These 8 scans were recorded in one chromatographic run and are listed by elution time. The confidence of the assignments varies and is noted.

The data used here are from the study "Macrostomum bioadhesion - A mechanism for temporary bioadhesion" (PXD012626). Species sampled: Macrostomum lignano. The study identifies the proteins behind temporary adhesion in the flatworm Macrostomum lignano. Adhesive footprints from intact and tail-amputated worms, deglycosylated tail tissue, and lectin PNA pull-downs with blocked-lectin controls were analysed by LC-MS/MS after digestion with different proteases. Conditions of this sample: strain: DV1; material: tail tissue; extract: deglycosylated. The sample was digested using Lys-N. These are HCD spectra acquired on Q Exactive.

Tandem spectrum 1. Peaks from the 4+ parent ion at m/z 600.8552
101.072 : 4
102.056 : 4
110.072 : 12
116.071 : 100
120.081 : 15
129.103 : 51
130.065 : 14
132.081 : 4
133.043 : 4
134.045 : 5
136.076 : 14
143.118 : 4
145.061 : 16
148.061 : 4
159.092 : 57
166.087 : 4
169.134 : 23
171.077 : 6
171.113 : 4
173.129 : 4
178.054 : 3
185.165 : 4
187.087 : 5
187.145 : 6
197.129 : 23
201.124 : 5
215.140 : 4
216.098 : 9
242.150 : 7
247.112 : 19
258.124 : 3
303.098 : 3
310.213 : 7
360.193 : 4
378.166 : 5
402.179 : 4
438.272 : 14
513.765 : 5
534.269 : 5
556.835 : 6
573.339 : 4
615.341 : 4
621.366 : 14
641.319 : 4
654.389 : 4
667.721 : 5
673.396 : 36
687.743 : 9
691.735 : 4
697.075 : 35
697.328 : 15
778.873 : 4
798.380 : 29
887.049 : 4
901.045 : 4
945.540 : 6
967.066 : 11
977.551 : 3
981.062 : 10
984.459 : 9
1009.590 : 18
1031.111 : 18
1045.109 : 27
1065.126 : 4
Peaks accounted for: y1 116.07; y2 215.14; b10^2+ 556.84; b18^3+ 621.37; b19^3+ 654.39; b20^2+ 1009.59; b20^3+ 673.40; b21^2+ 1045.11; b21^3+ 697.08; y2-H2O 197.13; internal GTG 216.10; imm(C(cam)) 133.04
Call: KC[+57.0215]GSVVVRLIPAPRGTGIVGAPVP (confidence 0.90)
Matched intensity: 36%; Cleavages seen: 7 of 23; Neutral mass: 2399.392 Da

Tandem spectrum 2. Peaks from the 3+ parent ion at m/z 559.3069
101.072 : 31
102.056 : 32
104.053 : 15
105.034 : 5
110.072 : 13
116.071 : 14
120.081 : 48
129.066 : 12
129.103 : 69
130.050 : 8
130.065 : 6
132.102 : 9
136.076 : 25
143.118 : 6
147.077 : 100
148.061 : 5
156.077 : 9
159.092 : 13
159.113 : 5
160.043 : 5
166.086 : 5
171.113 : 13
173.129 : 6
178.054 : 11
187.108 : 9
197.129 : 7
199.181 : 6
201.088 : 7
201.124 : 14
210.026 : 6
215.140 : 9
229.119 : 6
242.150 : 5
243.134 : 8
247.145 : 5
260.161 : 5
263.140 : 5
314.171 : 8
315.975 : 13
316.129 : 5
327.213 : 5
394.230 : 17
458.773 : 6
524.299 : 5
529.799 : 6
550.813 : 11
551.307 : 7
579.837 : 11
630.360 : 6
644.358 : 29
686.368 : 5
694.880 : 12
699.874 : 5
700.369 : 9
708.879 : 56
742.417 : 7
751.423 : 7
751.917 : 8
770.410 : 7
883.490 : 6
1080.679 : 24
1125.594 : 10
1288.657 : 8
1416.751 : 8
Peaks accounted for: y2 147.08; y3 260.16; b7^2+ 458.77; b9^2+ 579.84; b10^2+ 644.36; b11 1416.75; b11^2+ 708.88; y2-H2O 129.07; y3-H2O 242.15; b11-H2O^2+ 699.87; b11-NH3^2+ 700.37; imm(Q) 101.07; imm(E) 102.06; imm(Y) 136.08
Call: KYNQLLRIEEELGA (confidence 0.90)
Matched intensity: 39%; Cleavages seen: 5 of 13; Neutral mass: 1674.899 Da

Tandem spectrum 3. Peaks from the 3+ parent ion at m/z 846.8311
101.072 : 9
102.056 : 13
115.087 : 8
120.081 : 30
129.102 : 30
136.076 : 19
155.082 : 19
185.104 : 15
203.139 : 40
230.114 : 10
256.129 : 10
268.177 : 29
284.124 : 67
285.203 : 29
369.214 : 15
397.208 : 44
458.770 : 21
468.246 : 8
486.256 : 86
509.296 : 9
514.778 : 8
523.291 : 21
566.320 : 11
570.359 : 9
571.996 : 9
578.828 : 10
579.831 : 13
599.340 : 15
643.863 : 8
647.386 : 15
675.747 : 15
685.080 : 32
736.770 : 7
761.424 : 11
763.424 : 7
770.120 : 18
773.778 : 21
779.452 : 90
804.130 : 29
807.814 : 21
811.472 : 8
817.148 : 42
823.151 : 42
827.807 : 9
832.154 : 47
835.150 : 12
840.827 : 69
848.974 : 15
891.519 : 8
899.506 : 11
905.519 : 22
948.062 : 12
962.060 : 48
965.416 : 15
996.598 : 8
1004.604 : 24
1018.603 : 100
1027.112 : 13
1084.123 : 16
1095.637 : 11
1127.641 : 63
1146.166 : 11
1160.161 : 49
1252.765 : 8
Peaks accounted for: y2 203.14; y5 486.26; y6 599.34; y12 1252.77; y20^2+ 1084.12; y21^2+ 1127.64; y22^3+ 804.13; b2 285.20; b8^2+ 458.77; b9^2+ 523.29; b10^2+ 579.83; b11^2+ 643.86; b18^2+ 1027.11; y5-H2O 468.25; b2-NH3 268.18; b8-NH3 899.51; b9-NH3^2+ 514.78; b15-NH3^2+ 848.97; b16-NH3^2+ 905.52; b17-NH3^2+ 962.06; b18-NH3^2+ 1018.60; b20-NH3^2+ 1095.64; b21-NH3^2+ 1160.16; parent-H2O^3+ 840.83; internal PG 155.08; internal QT 230.11; internal PGE 284.12; internal LPGE 397.21; imm(Q) 101.07; imm(E) 102.06
Call: KRSTISSREIQTAVRLLLPGELA (confidence 0.90)
Matched intensity: 58%; Cleavages seen: 10 of 22; Neutral mass: 2537.471 Da

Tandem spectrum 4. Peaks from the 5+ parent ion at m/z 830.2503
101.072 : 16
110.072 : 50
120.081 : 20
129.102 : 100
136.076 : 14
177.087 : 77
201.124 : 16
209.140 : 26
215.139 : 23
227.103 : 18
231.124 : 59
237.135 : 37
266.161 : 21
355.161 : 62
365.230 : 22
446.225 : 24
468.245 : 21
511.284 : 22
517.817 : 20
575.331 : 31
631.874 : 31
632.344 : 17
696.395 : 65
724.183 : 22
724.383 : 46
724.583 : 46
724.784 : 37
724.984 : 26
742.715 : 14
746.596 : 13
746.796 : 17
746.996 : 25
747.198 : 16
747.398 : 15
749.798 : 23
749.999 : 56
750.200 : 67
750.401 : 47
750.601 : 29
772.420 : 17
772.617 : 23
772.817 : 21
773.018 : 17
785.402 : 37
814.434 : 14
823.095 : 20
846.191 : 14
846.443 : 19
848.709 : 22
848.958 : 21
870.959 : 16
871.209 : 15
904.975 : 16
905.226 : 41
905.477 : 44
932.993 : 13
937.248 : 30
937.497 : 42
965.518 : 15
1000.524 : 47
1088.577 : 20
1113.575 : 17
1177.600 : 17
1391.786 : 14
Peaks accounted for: y2 177.09; b2 266.16; b3 365.23; b9^2+ 517.82; b10^2+ 575.33; b11^2+ 631.87; b12 1391.79; b12^2+ 696.40; y17-NH3^2+ 1000.52; internal PEQ 355.16; internal PEQL 468.25; imm(Q) 101.07; imm(H) 110.07; imm(F) 120.08; imm(Y) 136.08
Call: KHVPRAVFVDLEPTVVDEVRTGTYRQLFHPEQLITG (confidence 0.60) or another sequence or form (confidence 0.40)
Neutral mass: 4146.215 Da

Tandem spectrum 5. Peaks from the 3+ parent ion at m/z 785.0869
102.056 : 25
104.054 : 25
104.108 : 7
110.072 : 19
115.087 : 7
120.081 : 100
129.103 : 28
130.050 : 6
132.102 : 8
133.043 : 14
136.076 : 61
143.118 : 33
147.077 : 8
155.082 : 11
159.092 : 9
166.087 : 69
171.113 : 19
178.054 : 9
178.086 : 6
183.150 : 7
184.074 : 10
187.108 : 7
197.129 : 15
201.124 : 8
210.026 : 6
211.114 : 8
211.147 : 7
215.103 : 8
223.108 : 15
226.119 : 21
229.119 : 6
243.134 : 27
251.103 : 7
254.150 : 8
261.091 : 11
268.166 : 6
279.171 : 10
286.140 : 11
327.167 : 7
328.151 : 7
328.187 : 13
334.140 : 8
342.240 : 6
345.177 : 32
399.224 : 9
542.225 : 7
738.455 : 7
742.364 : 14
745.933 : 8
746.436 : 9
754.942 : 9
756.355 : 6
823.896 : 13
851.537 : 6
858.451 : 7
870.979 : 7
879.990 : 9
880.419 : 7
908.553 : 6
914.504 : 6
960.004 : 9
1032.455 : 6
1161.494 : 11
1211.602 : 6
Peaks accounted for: y1 166.09; y2 279.17; b2^2+ 129.10; b7 738.46; b8 851.54; b9 908.55; b15^2+ 754.94; b17^2+ 879.99; b18^2+ 960.00; b15-H2O^2+ 745.93; b17-H2O^2+ 870.98; internal GPV 254.15; internal IGP 268.17; internal DIG 286.14; internal IGID 399.22; imm(F) 120.08; imm(C(cam)) 133.04; imm(Y) 136.08; b15-H2O^2+ isotope 746.44
Call: KKDIGPVIGIDLGTTYSC[+57.0215]VGIF (confidence 0.90)
Matched intensity: 43%; Cleavages seen: 9 of 21; Neutral mass: 2352.239 Da

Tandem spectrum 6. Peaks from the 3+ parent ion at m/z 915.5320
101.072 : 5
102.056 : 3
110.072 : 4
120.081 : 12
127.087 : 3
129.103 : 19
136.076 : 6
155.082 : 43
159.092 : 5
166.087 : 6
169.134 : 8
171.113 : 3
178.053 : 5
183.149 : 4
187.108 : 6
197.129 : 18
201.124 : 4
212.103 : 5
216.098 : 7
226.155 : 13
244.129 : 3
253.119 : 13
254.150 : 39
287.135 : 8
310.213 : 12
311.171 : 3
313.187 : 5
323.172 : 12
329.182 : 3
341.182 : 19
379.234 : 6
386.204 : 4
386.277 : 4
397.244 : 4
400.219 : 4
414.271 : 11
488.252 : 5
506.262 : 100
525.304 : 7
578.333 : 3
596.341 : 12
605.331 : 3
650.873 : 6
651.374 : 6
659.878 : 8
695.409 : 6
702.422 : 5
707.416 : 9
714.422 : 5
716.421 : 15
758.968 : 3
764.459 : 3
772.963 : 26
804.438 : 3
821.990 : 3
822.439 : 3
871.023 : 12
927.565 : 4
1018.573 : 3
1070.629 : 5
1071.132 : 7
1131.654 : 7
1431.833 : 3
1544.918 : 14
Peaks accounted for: y1 166.09; y2 253.12; y5 506.26; y6 605.33; b4 414.27; b14^2+ 659.88; b15 1431.83; b15^2+ 716.42; b16 1544.92; b16^2+ 772.96; b18^2+ 871.02; b19^2+ 927.57; b22^2+ 1070.63; y5-H2O 488.25; b4-NH3 397.24; b14-H2O^2+ 650.87; b15-H2O^2+ 707.42; a4 386.28; internal PG-CO 127.09; internal PG 155.08; internal VP-CO 169.13; internal IG 171.11; internal VS 187.11; internal VP 197.13; internal VT 201.12; internal SQ 216.10; internal SGV 244.13; internal VPG 254.15; internal SQA 287.14; internal PVI 310.21; internal ISQ-H2O 311.17; internal ISQ 329.18; internal PGVS 341.18; internal SQAV 386.20; internal ISQA 400.22; internal PVISQ 525.30; internal PVISQA 596.34; imm(Q) 101.07; imm(H) 110.07; imm(F) 120.08; b14-H2O^2+ isotope 651.37; b22^2+ isotope 1071.13
Call: KVSVPVIGGHSGVTIIPVISQAVPGVSF (confidence 0.90)
Matched intensity: 80%; Cleavages seen: 10 of 27; Neutral mass: 2743.574 Da

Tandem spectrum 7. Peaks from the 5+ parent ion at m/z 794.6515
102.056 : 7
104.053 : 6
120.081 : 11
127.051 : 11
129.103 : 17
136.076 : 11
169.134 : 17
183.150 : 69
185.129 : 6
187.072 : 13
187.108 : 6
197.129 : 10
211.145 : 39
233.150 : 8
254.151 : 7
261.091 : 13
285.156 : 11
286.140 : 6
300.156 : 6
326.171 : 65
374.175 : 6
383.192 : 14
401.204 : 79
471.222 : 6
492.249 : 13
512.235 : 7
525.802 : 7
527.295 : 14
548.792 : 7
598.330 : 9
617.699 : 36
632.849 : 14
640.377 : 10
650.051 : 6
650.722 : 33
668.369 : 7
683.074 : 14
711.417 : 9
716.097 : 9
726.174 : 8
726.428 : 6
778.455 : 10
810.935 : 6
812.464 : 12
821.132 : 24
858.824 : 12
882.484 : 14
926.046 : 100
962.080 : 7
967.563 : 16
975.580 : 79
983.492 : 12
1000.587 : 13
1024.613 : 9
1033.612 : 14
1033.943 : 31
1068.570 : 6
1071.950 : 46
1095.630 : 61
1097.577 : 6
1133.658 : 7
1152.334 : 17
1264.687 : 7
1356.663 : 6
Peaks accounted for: y4 401.20; b6^3+ 233.15; b7 812.46; b17^2+ 926.05; b17^3+ 617.70; b18^2+ 975.58; b18^3+ 650.72; b19^3+ 683.07; b20^3+ 716.10; b23^3+ 821.13; b24^3+ 858.82; b27^3+ 967.56; b28^3+ 1000.59; b29^3+ 1033.61; b30^3+ 1071.95; b31^3+ 1095.63; b33^3+ 1152.33; y3-H2O 286.14; y4-H2O 383.19; y16-NH3^2+ 810.94; b3-H2O^2+ 169.13; internal PI-CO 183.15; internal AI 185.13; internal EG 187.07; internal VP 197.13; internal PI 211.15; internal PVG 254.15; internal LGN 285.16; internal DAL 300.16; internal PID 326.17; internal PVGEE 512.24; imm(E) 102.06; b29^3+ isotope 1033.94
Call: KLIREGDVVKRTGAIVDVPVGEELLGRVVDALGNPIDG (confidence 0.90)
Matched intensity: 76%; Cleavages seen: 15 of 37; Neutral mass: 3968.221 Da

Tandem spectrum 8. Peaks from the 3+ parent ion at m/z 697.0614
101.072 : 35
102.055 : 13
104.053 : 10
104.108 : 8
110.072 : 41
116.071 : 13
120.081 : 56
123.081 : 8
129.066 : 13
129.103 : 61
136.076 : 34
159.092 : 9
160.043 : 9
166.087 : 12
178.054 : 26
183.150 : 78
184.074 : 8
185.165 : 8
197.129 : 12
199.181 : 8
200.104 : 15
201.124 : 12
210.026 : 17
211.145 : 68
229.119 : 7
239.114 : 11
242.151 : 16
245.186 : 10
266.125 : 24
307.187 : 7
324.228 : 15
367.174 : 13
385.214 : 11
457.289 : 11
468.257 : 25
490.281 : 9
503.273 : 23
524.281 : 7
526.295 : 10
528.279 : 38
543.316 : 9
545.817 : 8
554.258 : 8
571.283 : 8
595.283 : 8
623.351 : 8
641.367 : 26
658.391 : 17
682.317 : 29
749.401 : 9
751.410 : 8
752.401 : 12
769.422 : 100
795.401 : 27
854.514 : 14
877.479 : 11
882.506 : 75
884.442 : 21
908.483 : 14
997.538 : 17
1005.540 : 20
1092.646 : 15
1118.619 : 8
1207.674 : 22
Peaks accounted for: y4 468.26; y8 884.44; y9 997.54; y11 1207.67; b6 528.28; b7 641.37; b8 769.42; b8^2+ 385.21; b9 882.51; b10^2+ 490.28; b11 1092.65; b7-H2O 623.35; b8-H2O 751.41; b8-NH3 752.40; a9 854.51; internal IPL 324.23; internal THQ 367.17; imm(Q) 101.07; imm(H) 110.07
Call: KGGLGDLQIPLLSDLTHQIA (confidence 0.90)
Matched intensity: 39%; Cleavages seen: 8 of 19; Neutral mass: 2088.162 Da